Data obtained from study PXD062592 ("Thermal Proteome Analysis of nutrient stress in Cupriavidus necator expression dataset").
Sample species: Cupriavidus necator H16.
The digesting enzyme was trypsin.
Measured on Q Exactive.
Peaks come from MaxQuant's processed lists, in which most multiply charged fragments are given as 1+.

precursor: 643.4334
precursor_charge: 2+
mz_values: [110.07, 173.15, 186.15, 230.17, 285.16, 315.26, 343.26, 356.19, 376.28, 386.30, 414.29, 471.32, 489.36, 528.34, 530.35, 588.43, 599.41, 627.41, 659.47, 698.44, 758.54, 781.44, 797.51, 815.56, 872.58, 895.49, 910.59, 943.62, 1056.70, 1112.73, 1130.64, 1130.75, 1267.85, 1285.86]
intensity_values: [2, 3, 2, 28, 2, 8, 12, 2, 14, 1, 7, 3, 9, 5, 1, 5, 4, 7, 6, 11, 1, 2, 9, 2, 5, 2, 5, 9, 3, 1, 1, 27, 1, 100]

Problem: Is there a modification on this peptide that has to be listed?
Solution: Yep: a TMT 6/10/11-plex tag on the N-terminus and a TMT 6/10/11-plex tag on K9.

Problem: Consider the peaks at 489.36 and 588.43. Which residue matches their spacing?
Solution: A difference of 99.07 is observed; it matches valine (V), residue mass 99.07.

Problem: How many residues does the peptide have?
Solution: Number of residues: 9.

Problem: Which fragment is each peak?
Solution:
- 230.17: cleaved tag
- 285.16: internal AGGV
- 315.26: a1
- 343.26: b1
- 376.28: y1
- 386.30: a2
- 414.29: b2
- 471.32: b3
- 489.36: y2
- 528.34: b4
- 588.43: y3
- 599.41: a5
- 627.41: b5
- 659.47: y4
- 698.44: b6
- 758.54: y5
- 797.51: b7
- 815.56: y6
- 872.58: y7
- 910.59: b8
- 943.62: y8
- 1285.86: p

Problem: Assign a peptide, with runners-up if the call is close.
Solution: (tmt)-LAGGVAVIK(tmt) - 0.99

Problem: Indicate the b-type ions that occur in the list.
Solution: b1, b2, b3, b4, b5, b6, b7 and b8.

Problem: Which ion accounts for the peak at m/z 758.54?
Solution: Assignment for m/z 758.54: y5, i.e. the last 5 residues (VAVIK), charge 1+.

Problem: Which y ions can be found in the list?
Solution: y1, y2, y3, y4, y5, y6, y7 and y8.